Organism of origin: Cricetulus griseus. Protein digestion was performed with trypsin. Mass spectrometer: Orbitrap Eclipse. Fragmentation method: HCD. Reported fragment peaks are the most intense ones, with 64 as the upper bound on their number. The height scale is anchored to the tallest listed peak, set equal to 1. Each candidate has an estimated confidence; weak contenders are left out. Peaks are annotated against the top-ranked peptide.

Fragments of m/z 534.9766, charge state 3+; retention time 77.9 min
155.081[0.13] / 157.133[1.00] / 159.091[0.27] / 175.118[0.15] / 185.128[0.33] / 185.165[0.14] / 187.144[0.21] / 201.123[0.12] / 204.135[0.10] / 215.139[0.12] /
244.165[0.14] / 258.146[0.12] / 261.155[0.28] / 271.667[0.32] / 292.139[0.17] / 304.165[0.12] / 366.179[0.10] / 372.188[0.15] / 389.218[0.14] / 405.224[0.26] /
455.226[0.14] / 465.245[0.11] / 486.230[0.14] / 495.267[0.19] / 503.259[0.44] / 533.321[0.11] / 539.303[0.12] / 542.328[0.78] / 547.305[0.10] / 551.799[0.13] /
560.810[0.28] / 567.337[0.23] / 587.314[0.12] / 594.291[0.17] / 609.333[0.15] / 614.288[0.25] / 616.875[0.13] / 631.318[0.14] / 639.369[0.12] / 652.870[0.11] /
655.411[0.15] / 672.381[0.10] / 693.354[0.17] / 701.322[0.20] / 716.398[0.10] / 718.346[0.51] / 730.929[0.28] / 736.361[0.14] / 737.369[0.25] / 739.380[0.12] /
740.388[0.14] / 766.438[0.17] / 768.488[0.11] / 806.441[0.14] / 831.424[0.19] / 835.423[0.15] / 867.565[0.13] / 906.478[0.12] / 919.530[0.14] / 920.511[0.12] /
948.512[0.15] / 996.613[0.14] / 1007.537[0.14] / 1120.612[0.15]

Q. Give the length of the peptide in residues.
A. Length: 15 residues.

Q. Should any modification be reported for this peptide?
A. No modification to report.

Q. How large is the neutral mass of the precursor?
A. The expression (m/z − 1.00728) × 3 evaluates to 1601.908 Da.

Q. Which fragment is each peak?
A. y5 542.328 | y5^2+ 271.667 | y6 655.411 | y7 768.488 | y8 867.565 | y9 996.613 | y10^2+ 567.337 | y11^2+ 616.875 | y13^2+ 730.929 | y14^2+ 766.438 | b6^2+ 304.165 | b7 736.361 | b8 835.423 | b9 948.512 | y2-NH3 258.146 | y12-H2O^2+ 672.381 | b7-H2O 718.346 | a9 920.511 | int. EVH 366.179 | int. VEVH 465.245

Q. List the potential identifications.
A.
1. AAVEVHEVLLPGLQK - almost certain, 99%

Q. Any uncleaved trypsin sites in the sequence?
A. It has none.

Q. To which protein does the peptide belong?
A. Fumarate hydratase, mitochondrial (Fh, G3H6M5), residues 196 to 210 (not unique: other genes encoding it, 1).

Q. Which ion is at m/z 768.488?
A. That's y7 at m/z 768.488, in other words the last 7 residues (LLPGLQK), charge 1+.